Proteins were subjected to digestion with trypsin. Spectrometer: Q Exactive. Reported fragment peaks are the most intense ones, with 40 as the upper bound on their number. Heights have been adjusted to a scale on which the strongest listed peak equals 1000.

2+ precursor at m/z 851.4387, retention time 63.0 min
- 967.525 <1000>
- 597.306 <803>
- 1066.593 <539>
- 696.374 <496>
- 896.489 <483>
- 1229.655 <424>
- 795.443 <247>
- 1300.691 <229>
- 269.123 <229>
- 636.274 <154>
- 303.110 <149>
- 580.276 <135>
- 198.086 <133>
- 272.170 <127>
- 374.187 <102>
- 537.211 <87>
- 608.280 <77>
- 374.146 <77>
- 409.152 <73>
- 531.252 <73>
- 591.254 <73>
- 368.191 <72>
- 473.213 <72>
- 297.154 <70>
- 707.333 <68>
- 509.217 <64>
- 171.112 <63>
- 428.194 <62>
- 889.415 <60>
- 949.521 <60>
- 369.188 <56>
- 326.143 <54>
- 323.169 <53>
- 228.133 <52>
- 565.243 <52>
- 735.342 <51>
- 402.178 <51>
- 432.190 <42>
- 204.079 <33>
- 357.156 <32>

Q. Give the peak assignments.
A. [(272.170, "y2 +PR"), (597.306, "y5 +PNN"), (696.374, "y6 +V"), (795.443, "y7 +V"), (896.489, "y8 +T"), (967.525, "y9 +A"), (1066.593, "y10 +V"), (1229.655, "y11 +Y"), (1300.691, "y12 +A"), (402.178, "b4"), (473.213, "b5 +A"), (636.274, "b6 +Y"), (735.342, "b7 +V"), (369.188, "y3-NH3"), (580.276, "y5-NH3"), (949.521, "y9-H2O"), (889.415, "b9-H2O"), (608.280, "a6"), (171.112, "int(VA)"), (326.143, "int(PNN)")]

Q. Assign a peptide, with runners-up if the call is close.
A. LAGC[Carbamidomethyl]AYVATVVPNNPR
Confidence: confident

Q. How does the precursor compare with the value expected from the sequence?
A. The error is -2.3 ppm relative to the theoretical m/z of 851.4407.